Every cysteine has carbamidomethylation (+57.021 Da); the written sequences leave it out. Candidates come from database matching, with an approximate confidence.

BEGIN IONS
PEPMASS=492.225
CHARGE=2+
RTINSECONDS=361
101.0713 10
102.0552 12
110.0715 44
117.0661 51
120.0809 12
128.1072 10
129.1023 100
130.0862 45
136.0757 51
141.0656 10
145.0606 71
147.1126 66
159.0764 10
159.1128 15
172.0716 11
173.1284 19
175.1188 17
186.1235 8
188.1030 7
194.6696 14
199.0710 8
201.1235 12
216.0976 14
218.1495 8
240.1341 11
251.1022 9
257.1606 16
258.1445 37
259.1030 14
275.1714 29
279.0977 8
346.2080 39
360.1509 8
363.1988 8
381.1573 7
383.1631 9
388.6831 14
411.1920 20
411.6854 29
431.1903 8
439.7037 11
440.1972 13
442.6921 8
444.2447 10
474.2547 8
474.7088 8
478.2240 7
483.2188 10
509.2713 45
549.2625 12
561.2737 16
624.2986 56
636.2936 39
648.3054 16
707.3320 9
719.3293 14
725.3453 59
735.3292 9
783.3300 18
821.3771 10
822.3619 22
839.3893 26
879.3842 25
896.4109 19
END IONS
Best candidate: SGNTN[Deamidated]YAQK - very strong
PTMs: deamidation on N5
Chemical formula: C40H62N12O17
Calculated monoisotopic mass: 982.4356 Da
Explained intensity: 69%
Taxon: Homo sapiens
Residues the ladder does not order: none
Labelled peaks:
m/z 101.0713: Q immonium
m/z 117.0661: a(2)
m/z 129.1023: y(1)-H2O
m/z 130.0862: y(1)-NH3
m/z 136.0757: Y immonium
m/z 145.0606: b(2)
m/z 147.1126: y(1)
m/z 172.0716: int(GN)
m/z 188.1030: int(NT-CO)
m/z 216.0976: int(NT)
m/z 251.1022: int(N[Deamidated]Y-CO)
m/z 257.1606: y(2)-H2O
m/z 258.1445: y(2)-NH3
m/z 259.1030: b(3)
m/z 275.1714: y(2)
m/z 279.0977: int(N[Deamidated]Y)
m/z 346.2080: y(3)
m/z 360.1509: b(4)
m/z 411.1920: y(7)-H2O++
m/z 411.6854: y(7)-NH3++
m/z 439.7037: y(8)-H2O++
m/z 440.1972: y(8)-NH3++
m/z 483.2188: parent-H2O++
m/z 509.2713: y(4)
m/z 624.2986: y(5)
m/z 707.3320: y(6)-H2O
m/z 725.3453: y(6)
m/z 821.3771: y(7)-H2O
m/z 822.3619: y(7)-NH3
m/z 839.3893: y(7)
m/z 879.3842: y(8)-NH3
m/z 896.4109: y(8)

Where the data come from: Taxonomy: Homo sapiens. Experimental condition: material: blood plasma; clinical group: obesity; extract: undepleted plasma digest. Fragmentation technique: HCD.